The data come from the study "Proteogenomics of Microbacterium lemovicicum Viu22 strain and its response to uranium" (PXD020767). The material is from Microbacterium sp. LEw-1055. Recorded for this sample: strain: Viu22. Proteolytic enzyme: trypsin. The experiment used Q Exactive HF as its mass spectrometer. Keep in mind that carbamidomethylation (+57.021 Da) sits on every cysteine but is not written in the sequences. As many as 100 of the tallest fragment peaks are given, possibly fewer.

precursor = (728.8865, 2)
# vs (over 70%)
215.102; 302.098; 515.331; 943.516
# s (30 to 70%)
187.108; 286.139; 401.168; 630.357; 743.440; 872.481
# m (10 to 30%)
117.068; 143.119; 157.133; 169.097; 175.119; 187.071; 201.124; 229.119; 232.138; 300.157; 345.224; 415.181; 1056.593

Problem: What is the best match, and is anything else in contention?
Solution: VDADLAELDGILGR
Certainty: high, 99%

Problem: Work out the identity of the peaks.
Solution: 175.119 y1 +R, 232.138 y2 +G, 345.224 y3 +L, 515.331 y5 +GI, 630.357 y6 +D, 743.440 y7 +L, 872.481 y8 +E, 943.516 y9 +A, 1056.593 y10 +L, 215.102 b2 +VD, 286.139 b3 +A, 401.168 b4 +D, 187.108 a2, 187.071 DA internal, 201.124 DL-CO internal, 229.119 DL internal, 300.157 ADL internal, 302.098 DAD internal, 415.181 DADL internal